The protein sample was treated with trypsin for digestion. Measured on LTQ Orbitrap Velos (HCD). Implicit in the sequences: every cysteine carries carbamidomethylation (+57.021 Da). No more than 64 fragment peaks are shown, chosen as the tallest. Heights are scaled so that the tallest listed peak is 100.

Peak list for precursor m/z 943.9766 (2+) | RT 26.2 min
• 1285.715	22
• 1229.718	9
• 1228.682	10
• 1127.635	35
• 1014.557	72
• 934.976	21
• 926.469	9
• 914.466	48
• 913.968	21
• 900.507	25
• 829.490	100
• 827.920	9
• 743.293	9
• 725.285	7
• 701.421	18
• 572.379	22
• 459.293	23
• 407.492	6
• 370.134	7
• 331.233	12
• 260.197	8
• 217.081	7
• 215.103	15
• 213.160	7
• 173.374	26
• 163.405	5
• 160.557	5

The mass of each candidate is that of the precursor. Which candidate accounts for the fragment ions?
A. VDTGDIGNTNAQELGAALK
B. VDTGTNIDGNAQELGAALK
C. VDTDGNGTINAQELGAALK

Answer C: VDTDGNGTINAQELGAALK.

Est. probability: 99%
Annotation:
* 260.197 = y2
* 331.233 = y3
* 459.293 = y5
* 572.379 = y6
* 701.421 = y7
* 829.490 = y8
* 900.507 = y9
* 1014.557 = y10
* 1127.635 = y11
* 1228.682 = y12
* 1285.715 = y13
* 215.103 = b2
* 827.920 = y17-18(2+)
* 743.293 = b8-17
* 934.976 = p-18(2+)
* 217.081 = internal DT